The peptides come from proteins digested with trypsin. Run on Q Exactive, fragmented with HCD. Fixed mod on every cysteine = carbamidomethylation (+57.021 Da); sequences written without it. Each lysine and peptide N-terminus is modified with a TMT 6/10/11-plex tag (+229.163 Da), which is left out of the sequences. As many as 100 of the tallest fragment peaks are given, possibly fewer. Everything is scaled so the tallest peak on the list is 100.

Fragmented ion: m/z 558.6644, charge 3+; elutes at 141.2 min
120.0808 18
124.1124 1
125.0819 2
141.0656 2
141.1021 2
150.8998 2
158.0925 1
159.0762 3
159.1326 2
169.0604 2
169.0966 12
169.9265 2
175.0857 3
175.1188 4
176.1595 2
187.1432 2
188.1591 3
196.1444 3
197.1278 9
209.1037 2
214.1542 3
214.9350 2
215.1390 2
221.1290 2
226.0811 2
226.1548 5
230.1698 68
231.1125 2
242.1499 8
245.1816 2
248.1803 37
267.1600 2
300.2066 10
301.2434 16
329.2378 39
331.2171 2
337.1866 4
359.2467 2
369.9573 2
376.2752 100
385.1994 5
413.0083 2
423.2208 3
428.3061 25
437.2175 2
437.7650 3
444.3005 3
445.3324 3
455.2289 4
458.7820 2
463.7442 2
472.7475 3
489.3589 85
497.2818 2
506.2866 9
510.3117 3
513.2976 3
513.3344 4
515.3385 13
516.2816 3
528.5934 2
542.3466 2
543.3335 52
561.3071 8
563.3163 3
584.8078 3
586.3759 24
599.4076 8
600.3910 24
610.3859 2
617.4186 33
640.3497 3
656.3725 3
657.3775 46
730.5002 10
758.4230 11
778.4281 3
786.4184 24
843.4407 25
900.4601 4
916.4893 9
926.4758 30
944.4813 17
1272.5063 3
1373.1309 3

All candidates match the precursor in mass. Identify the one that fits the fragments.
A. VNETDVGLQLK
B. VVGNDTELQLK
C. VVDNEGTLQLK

Answer: C
The number of matched b and y ions is 7 for A, 8 for B and 12 for C.

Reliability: high, 99%
Assignments: 376.2752 y1; 489.3589 y2; 230.1698 whole tag; 543.3335 b3; 657.3775 b4; 329.2378 b1; 617.4186 y3; 926.4758 b7-18; 428.3061 b2; 843.4407 b6; 600.3910 y3-17; 786.4184 b5; 944.4813 b7; 301.2434 a1; 515.3385 a3; 758.4230 a5; 730.5002 y4; 197.1278 internal-TL-18; 916.4893 a7; 599.4076 y3-18; 242.1499 internal-LQ; 159.0762 internal-GT; 214.1542 internal-LQ-28; 640.3497 b4-17; 187.1432 internal-TL-28; 359.2467 y1-17; 245.1816 y2^2+; 215.1390 internal-TL; 141.0656 internal-GT-18